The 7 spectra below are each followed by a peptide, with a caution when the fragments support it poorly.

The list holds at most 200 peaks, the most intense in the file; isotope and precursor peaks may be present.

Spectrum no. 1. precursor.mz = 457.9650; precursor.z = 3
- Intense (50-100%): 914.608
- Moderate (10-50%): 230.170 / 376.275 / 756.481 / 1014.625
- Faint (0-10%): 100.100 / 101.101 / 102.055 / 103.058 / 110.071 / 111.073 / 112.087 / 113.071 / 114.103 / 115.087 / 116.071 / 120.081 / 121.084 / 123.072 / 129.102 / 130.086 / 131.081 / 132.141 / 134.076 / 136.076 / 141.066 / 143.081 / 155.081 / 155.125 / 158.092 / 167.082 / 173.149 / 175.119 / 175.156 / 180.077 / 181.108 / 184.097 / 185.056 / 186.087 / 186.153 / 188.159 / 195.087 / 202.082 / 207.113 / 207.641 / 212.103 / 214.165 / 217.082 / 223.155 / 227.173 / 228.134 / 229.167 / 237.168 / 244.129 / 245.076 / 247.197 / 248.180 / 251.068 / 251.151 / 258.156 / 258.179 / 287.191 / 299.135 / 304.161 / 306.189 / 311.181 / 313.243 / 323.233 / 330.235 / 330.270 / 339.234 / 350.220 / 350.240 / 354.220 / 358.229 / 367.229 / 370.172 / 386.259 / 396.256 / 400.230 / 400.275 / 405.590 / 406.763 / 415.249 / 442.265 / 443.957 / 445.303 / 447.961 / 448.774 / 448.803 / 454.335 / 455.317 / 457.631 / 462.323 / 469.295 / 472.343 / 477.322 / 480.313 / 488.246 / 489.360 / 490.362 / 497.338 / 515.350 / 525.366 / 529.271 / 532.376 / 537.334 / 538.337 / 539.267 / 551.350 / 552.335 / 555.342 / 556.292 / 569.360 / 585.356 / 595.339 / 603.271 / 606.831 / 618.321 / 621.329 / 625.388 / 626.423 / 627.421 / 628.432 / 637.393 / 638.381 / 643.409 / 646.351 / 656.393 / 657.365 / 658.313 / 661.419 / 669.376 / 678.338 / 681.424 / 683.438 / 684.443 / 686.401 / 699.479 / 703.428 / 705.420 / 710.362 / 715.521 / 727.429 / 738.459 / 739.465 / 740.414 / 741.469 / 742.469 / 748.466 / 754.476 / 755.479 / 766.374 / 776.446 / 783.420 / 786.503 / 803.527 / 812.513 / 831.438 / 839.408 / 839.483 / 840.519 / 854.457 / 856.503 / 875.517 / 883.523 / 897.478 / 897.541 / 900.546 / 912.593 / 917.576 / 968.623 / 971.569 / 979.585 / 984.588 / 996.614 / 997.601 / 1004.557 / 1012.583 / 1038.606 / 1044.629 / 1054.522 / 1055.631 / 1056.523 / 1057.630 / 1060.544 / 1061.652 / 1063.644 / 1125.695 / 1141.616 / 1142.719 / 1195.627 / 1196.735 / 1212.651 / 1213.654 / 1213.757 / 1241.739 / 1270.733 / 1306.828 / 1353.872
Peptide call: K(+229.16)PNSALRK(+229.16)
Certainty: 55%
Lower-ranked matches: (+229.16)-KPNSALRK(+229.16) [40%]
Too few site-determining ions to place the modification firmly.
Marked peaks (best match): 112.087: immonium R-NH3; 230.170: tag ion; 258.179: y2-NH3++; 299.135: int(PNS); 323.233: y3++; 330.270: a1; 350.240: y4-NH3++; 370.172: int(PNSA); 376.275: y1; 455.317: b2; 515.350: y2-NH3; 532.376: y2; 551.350: b3-H2O; 552.335: b3-NH3; 569.360: b3; 628.432: y3-NH3; 638.381: b4-H2O; 656.393: b4; 727.429: b5; 786.503: y5-NH3; 803.527: y5; 812.513: a6; 840.519: b6; 900.546: y6-NH3; 917.576: y6; 968.623: a7; 979.585: b7-NH3; 996.614: b7; 997.601: y7-NH3; 1014.625: y7

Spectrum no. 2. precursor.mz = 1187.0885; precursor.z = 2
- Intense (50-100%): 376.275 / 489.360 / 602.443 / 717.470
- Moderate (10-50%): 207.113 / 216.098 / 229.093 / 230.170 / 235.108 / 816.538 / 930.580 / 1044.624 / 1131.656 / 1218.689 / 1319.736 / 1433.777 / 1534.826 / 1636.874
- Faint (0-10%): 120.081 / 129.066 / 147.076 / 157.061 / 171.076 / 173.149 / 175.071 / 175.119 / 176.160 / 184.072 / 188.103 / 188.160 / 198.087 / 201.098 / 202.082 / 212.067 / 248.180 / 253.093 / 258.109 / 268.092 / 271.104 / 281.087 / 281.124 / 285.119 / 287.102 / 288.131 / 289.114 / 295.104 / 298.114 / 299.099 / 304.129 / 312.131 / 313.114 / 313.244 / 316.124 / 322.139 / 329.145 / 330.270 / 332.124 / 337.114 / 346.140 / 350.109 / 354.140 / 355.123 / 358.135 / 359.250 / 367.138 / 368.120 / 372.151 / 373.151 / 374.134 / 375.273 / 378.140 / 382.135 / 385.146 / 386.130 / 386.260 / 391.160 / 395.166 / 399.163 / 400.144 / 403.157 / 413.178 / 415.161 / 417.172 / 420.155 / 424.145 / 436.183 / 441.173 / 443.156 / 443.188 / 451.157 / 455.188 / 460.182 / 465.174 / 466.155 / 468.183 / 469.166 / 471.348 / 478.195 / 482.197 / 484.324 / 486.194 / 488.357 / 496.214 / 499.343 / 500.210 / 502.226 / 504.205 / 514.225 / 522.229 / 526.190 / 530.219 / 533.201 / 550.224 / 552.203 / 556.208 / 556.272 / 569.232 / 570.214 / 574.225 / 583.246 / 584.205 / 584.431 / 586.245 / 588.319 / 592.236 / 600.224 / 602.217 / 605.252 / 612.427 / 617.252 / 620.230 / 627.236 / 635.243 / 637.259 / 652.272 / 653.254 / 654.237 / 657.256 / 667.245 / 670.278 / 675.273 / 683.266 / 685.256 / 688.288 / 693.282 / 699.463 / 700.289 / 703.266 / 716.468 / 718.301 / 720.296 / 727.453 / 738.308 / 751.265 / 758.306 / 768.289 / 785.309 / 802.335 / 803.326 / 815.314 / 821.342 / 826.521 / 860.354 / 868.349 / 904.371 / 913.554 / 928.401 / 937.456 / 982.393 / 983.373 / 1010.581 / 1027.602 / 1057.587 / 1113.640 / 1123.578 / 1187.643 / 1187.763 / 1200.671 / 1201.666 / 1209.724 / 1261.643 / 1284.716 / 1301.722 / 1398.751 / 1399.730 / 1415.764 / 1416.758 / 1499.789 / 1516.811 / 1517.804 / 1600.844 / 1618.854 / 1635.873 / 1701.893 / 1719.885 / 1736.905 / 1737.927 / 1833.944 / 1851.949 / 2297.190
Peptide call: SFSSNNTTTNTSSNNVDILK(+229.16)
Certainty: 99%
Marked peaks: 120.081: immonium F; 147.076: int(SS-CO); 157.061: int(SS-H2O); 175.071: int(SS); 184.072: int(SN-H2O); 188.103: int(NT-CO); 198.087: int(NT-H2O); 201.098: int(NN-CO); 202.082: int(SN); 207.113: a2; 216.098: int(NT); 229.093: int(NN); 230.170: tag ion; 235.108: b2; 271.104: int(SSN-H2O); 289.114: int(SSN); 298.114: int(SNN-H2O); 304.129: b3-H2O; 316.124: int(SNN); 322.139: b3; 329.145: int(NVD); 359.250: y1-NH3; 376.275: y1; 391.160: b4-H2O; 403.157: int(SSNN); 417.172: int(SNNT); 436.183: int(FSSN); 443.188: int(NNVD); 471.348: y2-H2O; 489.360: y2; 584.431: y3-H2O; 602.443: y3; 620.230: b6-NH3; 637.259: b6; 699.463: y4-H2O; 717.470: y4; 720.296: b7-H2O; 738.308: b7; 816.538: y5; 821.342: b8-H2O; 913.554: y6-NH3; 930.580: y6; 1027.602: y7-NH3; 1044.624: y7; 1113.640: y8-H2O; 1131.656: y8; 1200.671: y9-H2O; 1201.666: y9-NH3; 1218.689: y9; 1301.722: y10-H2O; 1319.736: y10; 1415.764: y11-H2O; 1416.758: y11-NH3; 1433.777: y11; 1516.811: y12-H2O; 1517.804: y12-NH3; 1534.826: y12; 1618.854: y13-NH3; 1635.873: y13; 1719.885: y14-NH3; 1833.944: y15-NH3

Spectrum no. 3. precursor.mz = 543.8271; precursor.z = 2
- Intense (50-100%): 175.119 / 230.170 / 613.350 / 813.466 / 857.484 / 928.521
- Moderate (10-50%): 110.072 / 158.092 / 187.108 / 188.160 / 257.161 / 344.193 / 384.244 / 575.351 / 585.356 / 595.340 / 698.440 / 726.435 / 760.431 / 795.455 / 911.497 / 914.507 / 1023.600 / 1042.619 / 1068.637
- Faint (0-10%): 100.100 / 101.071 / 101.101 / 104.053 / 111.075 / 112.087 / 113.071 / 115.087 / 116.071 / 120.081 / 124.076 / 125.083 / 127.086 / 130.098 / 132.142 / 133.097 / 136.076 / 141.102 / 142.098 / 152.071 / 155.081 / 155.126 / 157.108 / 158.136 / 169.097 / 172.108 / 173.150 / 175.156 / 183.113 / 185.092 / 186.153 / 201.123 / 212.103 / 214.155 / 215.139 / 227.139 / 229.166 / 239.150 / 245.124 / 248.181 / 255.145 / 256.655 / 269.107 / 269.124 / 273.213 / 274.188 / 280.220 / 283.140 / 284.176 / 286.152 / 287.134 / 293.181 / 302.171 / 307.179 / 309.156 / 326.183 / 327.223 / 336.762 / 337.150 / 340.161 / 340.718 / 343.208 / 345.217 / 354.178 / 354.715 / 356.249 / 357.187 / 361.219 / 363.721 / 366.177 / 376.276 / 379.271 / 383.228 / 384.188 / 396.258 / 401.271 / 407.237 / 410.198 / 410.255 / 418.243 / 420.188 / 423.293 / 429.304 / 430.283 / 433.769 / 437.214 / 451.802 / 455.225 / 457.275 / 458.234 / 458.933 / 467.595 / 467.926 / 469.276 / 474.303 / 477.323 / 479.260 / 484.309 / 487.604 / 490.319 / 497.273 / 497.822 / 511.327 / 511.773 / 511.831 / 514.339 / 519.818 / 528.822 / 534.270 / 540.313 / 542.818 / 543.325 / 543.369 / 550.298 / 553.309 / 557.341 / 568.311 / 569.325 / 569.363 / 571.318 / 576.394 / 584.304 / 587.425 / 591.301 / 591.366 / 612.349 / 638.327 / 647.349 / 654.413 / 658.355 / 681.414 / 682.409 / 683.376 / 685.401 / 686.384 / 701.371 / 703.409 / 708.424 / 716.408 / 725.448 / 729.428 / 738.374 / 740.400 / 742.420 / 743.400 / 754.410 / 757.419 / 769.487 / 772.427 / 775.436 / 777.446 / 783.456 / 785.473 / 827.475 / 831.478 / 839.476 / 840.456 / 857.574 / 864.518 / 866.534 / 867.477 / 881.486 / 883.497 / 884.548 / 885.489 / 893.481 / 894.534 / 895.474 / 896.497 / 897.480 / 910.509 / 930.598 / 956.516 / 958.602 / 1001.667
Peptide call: (+229.16)-PGQTISVR
Certainty: 99%
Marked peaks: 101.071: immonium Q; 112.087: immonium R-NH3; 157.108: y1-H2O; 158.092: y1-NH3; 169.097: int(SV-H2O); 175.119: y1; 183.113: int(IS-H2O); 187.108: int(SV); 201.123: int(IS); 215.139: int(TI); 230.170: tag ion; 257.161: y2-NH3; 269.124: int(GQT-H2O); 274.188: y2; 287.134: int(GQT); 302.171: int(TIS); 327.223: b1; 343.208: y3-H2O; 344.193: y3-NH3; 356.249: a2; 361.219: y3; 384.244: b2; 457.275: y4-NH3; 474.303: y4; 484.309: a3; 557.341: y5-H2O; 575.351: y5; 585.356: a4; 595.340: b4-H2O; 613.350: b4; 685.401: y6-H2O; 686.384: y6-NH3; 698.440: a5; 703.409: y6; 708.424: b5-H2O; 726.435: b5; 742.420: y7-H2O; 743.400: y7-NH3; 760.431: y7; 785.473: a6; 795.455: b6-H2O; 813.466: b6

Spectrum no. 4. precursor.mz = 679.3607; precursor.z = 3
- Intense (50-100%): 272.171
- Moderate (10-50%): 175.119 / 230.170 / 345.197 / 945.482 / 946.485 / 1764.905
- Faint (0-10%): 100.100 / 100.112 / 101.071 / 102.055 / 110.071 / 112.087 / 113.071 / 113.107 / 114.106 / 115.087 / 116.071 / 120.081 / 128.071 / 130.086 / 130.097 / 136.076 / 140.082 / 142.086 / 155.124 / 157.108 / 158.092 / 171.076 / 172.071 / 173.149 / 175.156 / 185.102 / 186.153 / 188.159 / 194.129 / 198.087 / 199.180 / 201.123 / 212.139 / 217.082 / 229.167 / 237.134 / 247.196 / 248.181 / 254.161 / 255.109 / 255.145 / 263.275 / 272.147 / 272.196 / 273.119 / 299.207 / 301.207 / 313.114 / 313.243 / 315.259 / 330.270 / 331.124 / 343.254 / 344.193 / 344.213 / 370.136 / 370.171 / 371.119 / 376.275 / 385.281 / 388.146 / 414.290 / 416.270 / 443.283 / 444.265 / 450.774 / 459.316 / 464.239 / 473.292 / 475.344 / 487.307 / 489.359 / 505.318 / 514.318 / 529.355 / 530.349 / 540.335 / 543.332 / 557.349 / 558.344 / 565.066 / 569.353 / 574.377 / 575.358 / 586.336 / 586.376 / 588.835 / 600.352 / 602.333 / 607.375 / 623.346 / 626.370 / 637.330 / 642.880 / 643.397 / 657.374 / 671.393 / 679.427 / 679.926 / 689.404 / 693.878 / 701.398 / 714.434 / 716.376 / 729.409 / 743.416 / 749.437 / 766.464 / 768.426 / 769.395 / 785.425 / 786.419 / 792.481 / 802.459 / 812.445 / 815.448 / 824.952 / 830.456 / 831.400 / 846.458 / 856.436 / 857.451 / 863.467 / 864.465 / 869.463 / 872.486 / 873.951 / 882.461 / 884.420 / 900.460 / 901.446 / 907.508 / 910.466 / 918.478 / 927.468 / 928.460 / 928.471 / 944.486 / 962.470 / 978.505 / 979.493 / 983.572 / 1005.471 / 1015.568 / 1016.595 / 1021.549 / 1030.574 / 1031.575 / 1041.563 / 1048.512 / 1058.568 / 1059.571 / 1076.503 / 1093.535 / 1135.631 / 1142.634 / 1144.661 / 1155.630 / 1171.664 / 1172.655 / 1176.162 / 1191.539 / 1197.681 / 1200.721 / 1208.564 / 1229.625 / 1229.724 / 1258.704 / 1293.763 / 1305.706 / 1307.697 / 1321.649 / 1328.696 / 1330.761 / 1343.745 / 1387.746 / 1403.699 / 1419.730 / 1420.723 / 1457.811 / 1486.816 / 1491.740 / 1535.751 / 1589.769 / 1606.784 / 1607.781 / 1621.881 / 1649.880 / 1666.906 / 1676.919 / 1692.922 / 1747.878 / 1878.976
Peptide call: (+229.16)-DVLNN(+0.98)DK(+229.16)EVYDPR
Certainty: 98%
Marked peaks: 102.055: immonium E; 112.087: immonium R-NH3; 136.076: immonium Y; 157.108: y1-H2O; 158.092: y1-NH3; 175.119: y1; 230.170: tag ion; 254.161: y2-H2O; 255.145: y2-NH3; 272.171: y2; 345.197: b1; 370.171: y3-NH3; 416.270: a2; 444.265: b2; 459.316: int(K(+229.16)E-CO); 473.292: int(DK(+229.16)); 487.307: int(K(+229.16)E); 529.355: a3; 557.349: b3; 586.376: int(K(+229.16)EV); 602.333: int(DK(+229.16)E); 643.397: a4; 671.393: b4; 749.437: int(K(+229.16)EVY); 769.395: b5-NH3; 786.419: b5; 873.951: b11-H2O++; 884.420: b6-NH3; 901.446: b6; 1135.631: y7; 1258.704: b7; 1387.746: b8; 1486.816: b9; 1621.881: a10; 1649.880: b10; 1747.878: b11-NH3; 1764.905: b11

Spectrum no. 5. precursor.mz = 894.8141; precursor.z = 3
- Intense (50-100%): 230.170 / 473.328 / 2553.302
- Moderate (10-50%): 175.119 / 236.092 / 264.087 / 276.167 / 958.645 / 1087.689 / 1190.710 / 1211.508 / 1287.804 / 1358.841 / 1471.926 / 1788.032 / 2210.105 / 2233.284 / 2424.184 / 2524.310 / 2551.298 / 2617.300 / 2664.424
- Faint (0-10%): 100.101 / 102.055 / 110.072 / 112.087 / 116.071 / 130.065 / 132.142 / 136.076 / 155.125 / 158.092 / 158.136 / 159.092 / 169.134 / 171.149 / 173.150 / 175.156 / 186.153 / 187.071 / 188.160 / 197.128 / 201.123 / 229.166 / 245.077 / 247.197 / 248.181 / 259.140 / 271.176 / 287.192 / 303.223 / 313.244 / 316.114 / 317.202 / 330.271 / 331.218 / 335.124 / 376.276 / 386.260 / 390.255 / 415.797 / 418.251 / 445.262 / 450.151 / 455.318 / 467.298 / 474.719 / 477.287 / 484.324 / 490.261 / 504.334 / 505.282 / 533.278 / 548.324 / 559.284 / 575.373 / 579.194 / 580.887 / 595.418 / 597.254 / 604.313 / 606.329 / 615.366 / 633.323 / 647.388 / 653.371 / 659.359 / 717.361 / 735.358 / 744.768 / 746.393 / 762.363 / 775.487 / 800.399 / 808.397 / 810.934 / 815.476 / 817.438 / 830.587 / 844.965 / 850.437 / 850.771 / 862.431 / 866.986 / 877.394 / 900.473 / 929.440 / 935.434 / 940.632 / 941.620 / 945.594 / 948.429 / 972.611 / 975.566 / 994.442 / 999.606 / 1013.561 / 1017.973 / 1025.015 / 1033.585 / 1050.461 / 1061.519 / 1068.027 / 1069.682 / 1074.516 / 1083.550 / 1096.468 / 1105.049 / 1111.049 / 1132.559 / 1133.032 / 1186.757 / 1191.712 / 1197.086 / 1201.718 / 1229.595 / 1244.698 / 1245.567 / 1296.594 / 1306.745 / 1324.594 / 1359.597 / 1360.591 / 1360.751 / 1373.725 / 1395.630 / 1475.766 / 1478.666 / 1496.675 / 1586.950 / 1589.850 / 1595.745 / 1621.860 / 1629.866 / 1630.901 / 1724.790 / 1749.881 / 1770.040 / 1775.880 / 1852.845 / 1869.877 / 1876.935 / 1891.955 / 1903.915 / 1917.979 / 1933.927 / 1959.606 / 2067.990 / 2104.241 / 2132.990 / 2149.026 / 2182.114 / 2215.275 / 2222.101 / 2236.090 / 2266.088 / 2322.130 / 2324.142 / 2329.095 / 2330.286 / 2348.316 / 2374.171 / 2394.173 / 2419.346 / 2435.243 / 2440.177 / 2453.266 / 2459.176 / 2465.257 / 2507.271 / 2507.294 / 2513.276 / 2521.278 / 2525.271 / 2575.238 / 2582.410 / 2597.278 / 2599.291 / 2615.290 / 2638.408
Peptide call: (+229.16)-YADEC(+57.02)K(+100.02)DIATVEQK(+229.16)PK(+229.16)
Certainty: 85%
Lower-ranked matches: something else [15%]
Marked peaks: 102.055: immonium E; 136.076: immonium Y; 230.170: tag ion; 316.114: int(ADE); 376.276: y1; 415.797: y3++; 455.318: y2-H2O; 473.328: y2; 597.254: b7-H2O++; 615.366: int(EQK(+229.16)); 830.587: y3; 940.632: y4-H2O; 941.620: y4-NH3; 958.645: y4; 1069.682: y5-H2O; 1087.689: y5; 1186.757: y6; 1211.508: b7; 1287.804: y7; 1296.594: a8; 1324.594: b8; 1358.841: y8; 1395.630: b9; 1471.926: y9; 1478.666: b10-H2O; 1496.675: b10; 1586.950: y10; 1595.745: b11; 1724.790: b12; 1852.845: b13; 2182.114: a14; 2210.105: b14

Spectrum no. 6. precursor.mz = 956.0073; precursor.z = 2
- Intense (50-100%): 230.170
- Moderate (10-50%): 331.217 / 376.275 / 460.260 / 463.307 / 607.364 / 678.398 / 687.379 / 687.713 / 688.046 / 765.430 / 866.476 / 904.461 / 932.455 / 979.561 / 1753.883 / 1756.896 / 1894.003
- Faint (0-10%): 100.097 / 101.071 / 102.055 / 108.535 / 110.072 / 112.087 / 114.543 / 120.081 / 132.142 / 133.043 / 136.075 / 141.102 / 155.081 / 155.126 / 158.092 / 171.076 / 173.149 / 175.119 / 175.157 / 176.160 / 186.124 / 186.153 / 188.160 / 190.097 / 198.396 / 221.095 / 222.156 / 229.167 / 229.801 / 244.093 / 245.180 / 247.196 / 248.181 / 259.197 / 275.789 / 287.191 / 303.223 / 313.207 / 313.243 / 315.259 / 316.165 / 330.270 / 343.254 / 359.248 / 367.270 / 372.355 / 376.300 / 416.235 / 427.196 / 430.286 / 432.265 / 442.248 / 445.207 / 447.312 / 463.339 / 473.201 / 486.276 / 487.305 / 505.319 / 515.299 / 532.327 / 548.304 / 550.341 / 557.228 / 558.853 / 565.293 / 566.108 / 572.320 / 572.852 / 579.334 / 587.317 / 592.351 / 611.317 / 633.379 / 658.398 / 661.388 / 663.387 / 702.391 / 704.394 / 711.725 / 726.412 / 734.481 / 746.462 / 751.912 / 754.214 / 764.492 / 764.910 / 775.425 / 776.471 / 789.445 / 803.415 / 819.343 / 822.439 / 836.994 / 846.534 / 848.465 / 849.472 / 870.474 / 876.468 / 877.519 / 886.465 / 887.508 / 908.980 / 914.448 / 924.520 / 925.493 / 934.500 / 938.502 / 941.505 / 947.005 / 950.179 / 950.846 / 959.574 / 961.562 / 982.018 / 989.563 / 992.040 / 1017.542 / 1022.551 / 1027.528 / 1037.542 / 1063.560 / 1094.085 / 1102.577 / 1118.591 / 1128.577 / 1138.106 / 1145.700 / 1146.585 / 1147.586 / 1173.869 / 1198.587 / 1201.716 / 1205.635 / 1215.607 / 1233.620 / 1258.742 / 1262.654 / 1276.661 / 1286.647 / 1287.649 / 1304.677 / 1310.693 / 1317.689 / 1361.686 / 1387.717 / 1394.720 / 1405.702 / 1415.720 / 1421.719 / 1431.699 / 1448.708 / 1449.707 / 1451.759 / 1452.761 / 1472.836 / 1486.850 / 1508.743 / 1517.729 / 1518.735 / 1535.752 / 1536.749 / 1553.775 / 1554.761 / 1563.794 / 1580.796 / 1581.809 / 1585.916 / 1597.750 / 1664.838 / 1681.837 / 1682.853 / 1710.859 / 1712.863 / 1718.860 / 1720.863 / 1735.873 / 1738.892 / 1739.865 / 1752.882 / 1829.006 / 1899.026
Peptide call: (+229.16)-TEFD(-18.01)VELTSAGSSK(+229.16)
Certainty: 65%
Lower-ranked matches: (+229.16)-TEFDVE(-18.01)LTSAGSSK(+229.16) [25%]
Too few site-determining ions to place the modification firmly.
Marked peaks (best match): 102.055: immonium E; 120.081: immonium F; 230.170: tag ion; 303.223: a1; 331.217: b1; 359.248: y1-NH3; 376.275: y1; 432.265: a2; 442.248: b2-H2O; 460.260: b2; 463.307: y2; 473.201: int(EFD(-18.01)V); 532.327: y3-H2O; 550.341: y3; 579.334: a3; 607.364: y4; 678.398: y5; 765.430: y6; 803.415: b5; 848.465: y7-H2O; 866.476: y7; 904.461: a6; 914.448: b6-H2O; 932.455: b6; 947.005: prec-H2O++; 979.561: y8; 1027.528: b7-H2O; 1118.591: a8; 1128.577: b8-H2O; 1146.585: b8; 1215.607: b9-H2O; 1233.620: b9; 1286.647: b10-H2O; 1361.686: b11; 1448.708: b12; 1451.759: y12; 1517.729: b13-H2O; 1535.752: b13; 1580.796: y13

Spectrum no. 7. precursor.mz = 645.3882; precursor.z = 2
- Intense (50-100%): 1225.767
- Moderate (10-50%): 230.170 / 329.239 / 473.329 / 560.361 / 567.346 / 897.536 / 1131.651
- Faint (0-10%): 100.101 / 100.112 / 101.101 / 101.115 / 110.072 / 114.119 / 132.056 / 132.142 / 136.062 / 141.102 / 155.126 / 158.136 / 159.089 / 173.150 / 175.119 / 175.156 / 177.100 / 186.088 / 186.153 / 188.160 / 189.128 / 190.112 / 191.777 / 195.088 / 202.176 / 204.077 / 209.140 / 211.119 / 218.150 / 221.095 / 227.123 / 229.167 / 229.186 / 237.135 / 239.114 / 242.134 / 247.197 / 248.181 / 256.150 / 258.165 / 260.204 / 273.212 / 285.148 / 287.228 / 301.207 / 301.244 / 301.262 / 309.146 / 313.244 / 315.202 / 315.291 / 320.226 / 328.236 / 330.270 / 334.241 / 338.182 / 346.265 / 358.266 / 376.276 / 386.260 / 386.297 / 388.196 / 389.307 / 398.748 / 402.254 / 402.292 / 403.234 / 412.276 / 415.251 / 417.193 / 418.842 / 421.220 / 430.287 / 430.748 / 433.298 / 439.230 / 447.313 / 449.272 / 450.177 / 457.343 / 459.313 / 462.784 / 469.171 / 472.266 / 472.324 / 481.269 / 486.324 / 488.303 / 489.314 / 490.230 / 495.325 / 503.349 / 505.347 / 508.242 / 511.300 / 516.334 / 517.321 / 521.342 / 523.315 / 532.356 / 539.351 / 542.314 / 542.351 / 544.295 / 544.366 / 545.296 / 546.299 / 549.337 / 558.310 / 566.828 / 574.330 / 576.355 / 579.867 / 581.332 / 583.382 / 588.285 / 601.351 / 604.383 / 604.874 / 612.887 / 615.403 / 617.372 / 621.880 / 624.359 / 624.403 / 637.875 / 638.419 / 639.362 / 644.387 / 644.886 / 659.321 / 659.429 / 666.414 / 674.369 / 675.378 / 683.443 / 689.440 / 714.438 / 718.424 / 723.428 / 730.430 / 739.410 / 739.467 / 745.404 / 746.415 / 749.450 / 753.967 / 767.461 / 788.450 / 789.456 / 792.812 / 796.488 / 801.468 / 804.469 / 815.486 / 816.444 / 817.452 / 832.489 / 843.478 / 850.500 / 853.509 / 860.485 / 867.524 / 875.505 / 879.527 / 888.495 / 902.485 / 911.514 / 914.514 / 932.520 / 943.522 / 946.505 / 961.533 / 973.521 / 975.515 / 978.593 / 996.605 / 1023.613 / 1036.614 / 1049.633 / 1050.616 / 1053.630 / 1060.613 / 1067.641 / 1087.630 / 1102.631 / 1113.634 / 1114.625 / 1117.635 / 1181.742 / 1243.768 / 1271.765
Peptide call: QK(+229.16)DIEAK(+229.16)
Certainty: 55%
Lower-ranked matches: something else [45%]
Marked peaks: 230.170: tag ion; 358.266: y1-H2O; 376.276: y1; 430.287: y2-NH3; 447.313: y2; 486.324: b2; 576.355: y3; 601.351: b3; 689.440: y4; 714.438: b4; 804.469: y5; 815.486: a5; 843.478: b5; 914.514: b6

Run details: Sampled organism(s): Staphylococcus aureus. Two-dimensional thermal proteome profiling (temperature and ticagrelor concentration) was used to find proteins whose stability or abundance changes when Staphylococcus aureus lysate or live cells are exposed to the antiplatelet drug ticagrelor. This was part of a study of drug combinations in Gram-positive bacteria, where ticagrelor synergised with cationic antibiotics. The proteins were cleaved with trypsin. Instrument | Q Exactive.